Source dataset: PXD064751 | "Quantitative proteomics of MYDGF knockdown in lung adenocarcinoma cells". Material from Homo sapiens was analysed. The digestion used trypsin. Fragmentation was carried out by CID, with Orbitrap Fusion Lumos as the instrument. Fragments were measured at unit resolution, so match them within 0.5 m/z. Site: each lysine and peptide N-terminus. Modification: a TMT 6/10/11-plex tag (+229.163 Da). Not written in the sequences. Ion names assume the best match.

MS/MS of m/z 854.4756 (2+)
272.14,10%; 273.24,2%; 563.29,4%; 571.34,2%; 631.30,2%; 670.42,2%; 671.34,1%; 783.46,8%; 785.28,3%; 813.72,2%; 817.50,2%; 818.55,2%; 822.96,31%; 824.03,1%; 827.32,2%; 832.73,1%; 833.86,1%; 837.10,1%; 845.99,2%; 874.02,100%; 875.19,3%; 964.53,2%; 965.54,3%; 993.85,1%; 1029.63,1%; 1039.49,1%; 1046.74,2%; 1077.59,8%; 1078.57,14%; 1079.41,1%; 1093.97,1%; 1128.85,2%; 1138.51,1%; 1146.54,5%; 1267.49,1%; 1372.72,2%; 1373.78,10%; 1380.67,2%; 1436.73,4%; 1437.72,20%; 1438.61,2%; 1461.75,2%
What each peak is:
- 272.14: y2
- 1077.59: b7
- 1436.73: b10
- 964.53: b6
- 817.50: b5
- 631.30: y5
- 571.34: b3
- 670.42: b4
Candidates: {"VLEVFFIPM(ox)DPR": "firm, 99%"}
Chemical formula: C78[13C]4H127N16[15N]O20S
Monoisotopic mass: 1706.9269 Da
Error: +5.7 ppm
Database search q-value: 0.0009
Organism: Homo sapiens
Precursor neutral mass: 1706.937 Da